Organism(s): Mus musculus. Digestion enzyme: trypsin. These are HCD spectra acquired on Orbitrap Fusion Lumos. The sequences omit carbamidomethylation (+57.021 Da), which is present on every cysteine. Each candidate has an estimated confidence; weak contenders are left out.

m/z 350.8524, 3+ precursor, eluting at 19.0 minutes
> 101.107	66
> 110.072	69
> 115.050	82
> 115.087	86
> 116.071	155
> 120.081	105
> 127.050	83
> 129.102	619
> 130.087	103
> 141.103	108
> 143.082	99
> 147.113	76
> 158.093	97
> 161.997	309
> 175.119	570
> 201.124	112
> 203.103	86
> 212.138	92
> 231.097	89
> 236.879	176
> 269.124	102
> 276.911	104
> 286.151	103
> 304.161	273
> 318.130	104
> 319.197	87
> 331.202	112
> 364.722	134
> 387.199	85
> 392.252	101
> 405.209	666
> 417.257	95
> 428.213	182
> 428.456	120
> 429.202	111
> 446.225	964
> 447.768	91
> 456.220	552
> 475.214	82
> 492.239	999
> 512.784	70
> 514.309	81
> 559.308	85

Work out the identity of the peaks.
175.119: y1 +R, 304.161: y2 +E, 405.209: y3 +T, 492.239: y4 +S, 446.225: b4, 559.308: b5 +I, 158.093: y1-NH3, 286.151: y2-H2O, 387.199: y3-H2O, 475.214: y4-NH3, 212.138: b2-H2O, 428.213: b4-H2O, 429.202: b4-NH3, 101.107: a1, 201.124: int(IS), 203.103: int(TT), 231.097: int(TE), 318.130: int(TTD)

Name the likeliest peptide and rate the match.
KTTDISTER (firm)

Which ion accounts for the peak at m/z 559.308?
At m/z 559.308 the ion is b5, which denotes the first 5 residues (KTTDI), charge 1+.